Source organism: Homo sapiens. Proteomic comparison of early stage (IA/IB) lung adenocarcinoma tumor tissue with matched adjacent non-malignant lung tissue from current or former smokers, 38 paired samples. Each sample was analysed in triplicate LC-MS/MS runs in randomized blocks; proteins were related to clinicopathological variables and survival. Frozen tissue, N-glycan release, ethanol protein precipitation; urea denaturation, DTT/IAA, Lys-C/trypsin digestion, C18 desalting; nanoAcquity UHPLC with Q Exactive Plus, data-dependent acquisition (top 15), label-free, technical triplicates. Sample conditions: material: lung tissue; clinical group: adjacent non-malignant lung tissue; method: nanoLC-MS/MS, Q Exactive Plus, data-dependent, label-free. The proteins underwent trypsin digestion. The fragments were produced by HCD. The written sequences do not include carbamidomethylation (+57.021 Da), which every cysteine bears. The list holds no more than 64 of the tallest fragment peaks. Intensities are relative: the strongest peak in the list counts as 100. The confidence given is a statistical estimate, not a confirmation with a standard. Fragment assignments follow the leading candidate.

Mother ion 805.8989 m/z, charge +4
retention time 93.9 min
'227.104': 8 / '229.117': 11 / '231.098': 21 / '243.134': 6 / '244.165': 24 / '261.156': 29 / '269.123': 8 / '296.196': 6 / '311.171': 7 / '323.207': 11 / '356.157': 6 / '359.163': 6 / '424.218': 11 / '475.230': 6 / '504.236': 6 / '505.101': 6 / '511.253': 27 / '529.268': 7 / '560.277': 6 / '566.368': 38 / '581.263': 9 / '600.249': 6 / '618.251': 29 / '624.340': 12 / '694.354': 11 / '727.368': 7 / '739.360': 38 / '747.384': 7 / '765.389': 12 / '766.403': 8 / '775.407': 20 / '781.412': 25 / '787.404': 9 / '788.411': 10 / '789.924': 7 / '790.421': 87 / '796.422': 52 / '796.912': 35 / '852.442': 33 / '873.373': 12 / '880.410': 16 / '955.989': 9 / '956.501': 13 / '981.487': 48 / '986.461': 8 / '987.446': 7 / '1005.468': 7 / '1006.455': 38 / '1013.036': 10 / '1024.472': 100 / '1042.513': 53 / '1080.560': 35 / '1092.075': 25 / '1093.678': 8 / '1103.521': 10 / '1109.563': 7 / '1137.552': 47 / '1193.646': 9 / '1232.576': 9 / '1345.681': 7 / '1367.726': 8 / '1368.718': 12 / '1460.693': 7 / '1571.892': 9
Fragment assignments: y2 261.16 | y3 424.22 | y4 511.25 | y5 624.34 | y6 739.36 | y7 852.44 | y8 981.49 | y9 1080.56 | y10 1193.65 | y12 1367.73 | y19++ 1042.51 | b5 581.26 | b6 694.35 | b7 765.39 | b8 880.41 | b10 1024.47 | b11 1137.55 | b7-H2O 747.38 | b9-H2O++ 475.23 | b10-H2O 1006.46 | b11-H2O++ 560.28 | b20-H2O++ 1005.47 | a11 1109.56 | int. VE 229.12 | int. EL 243.13 | int. PGN 269.12 | int. PGNS 356.16 | int. PGNSFN[Deamidated] 618.25 | y12 M+1 1368.72
Best match: LSHNELADSGIPGNSFN[Deamidated]VSSLVELDLSYNK
Estimated confidence: uncertain, 50%
Not ruled out: LSHNELADSGIPGN[Deamidated]SFNVSSLVELDLSYNK (uncertain, 40%); LSHNELADSGIPGNSFNVSSLVELDLSYNK picked at isotope +1 (outside chance, 5%)
Species: Homo sapiens